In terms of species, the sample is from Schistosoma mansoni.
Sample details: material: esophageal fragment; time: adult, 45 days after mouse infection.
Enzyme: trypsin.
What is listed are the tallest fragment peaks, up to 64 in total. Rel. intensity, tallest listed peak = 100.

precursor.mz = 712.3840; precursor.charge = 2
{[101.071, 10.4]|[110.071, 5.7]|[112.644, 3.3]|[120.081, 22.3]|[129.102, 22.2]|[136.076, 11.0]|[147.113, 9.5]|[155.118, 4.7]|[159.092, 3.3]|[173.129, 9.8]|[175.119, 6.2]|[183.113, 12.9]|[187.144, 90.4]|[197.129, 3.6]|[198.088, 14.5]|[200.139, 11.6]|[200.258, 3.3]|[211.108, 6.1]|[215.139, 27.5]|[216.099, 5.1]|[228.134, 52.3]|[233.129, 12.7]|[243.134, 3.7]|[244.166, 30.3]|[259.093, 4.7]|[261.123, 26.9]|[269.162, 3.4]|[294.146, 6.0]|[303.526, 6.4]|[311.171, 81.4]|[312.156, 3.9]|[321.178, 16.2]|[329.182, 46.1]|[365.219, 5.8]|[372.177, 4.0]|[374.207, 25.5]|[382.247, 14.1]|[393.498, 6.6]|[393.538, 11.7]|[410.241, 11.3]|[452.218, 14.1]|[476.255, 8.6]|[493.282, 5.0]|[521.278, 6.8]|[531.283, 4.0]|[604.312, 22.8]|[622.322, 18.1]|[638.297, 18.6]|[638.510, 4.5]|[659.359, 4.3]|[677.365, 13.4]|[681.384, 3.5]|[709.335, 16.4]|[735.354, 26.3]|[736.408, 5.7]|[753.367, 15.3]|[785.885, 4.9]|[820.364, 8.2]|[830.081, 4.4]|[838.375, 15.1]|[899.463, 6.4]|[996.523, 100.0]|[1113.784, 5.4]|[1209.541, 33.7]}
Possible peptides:
- LNTVPYLFTMPK (prob. 0.99)
Formula: C68H106N14O17S
Calculated monoisotopic mass: 1422.7581 Da
Bonds covered: 8 of 11
Precursor neutral mass: 1422.753 Da
Fragment matches:
147.113,y1
244.166,y2
476.255,y4
736.408,y6
899.463,y7
996.523,y8
228.134,b2
329.182,b3
129.102,y1-H2O
211.108,b2-NH3
311.171,b3-H2O
312.156,b3-NH3
410.241,b4-H2O
200.139,a2
374.207,int PYL
521.278,int PYLF
622.322,int PYLFT
753.367,int PYLFTM
120.081,imm. F
136.076,imm. Y
Looks chimeric with: TIEEIEAWMSSK/2 at m/z 712.34, with b2 215.139, y3 321.178, y4 452.218, y5 638.297, y6 709.335, y7 838.375, y10 1209.541